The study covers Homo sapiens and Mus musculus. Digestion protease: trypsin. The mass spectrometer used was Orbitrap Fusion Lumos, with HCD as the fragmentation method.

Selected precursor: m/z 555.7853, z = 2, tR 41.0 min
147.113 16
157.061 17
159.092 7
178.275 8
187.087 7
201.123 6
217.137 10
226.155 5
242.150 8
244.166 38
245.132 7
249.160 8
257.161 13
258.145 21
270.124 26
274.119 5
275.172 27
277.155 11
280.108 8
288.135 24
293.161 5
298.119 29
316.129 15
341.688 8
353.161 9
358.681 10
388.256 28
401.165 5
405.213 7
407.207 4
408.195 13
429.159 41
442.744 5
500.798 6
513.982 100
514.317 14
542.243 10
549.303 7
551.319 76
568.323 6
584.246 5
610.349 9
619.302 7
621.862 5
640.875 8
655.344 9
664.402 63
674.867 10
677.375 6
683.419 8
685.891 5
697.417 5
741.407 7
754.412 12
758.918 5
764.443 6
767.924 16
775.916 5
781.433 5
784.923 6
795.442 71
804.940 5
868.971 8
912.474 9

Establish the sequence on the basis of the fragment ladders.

For precursor m/z 555.7853 and charge 2+: neutral mass 1109.556 Da.

The y series goes from the C-terminus, and its starting value is water plus a proton (19.018):
y1 147.113: +128.095 = K
y2 275.172: +128.059 = Q
y3 388.256: +113.084 = L/I
y4 551.319: +163.063 = Y
y5 664.402: +113.083 = L/I
y6 795.442: +131.040 = M
Mass difference, last y ion to MH+: 315.12 = possibly E + W

Result: [315.12]MLYLQK, incomplete where a mass is shown. Each L may be isoleucine.

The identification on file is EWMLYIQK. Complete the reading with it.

The gap of 315.12 is EW, calculated 315.122.
Its calculated mass is 1109.558 Da, and the precursor gives 1109.556.

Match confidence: very high, 99%
What each peak is: y1 147.113 | imm(W) 159.092 | internal ML-28 217.137 | internal IQ 242.150 | internal ML 245.132 | internal LY-28 249.160 | y2-18 257.161 | y2-17 258.145 | y2 275.172 | internal LY 277.155 | a2 288.135 | b2-18 298.119 | b2 316.129 | y3 388.256 | internal YIQ 405.213 | internal MLY 408.195 | b3-18 429.159 | b4-18 542.243 | y4 551.319 | y5 664.402 | y6 795.442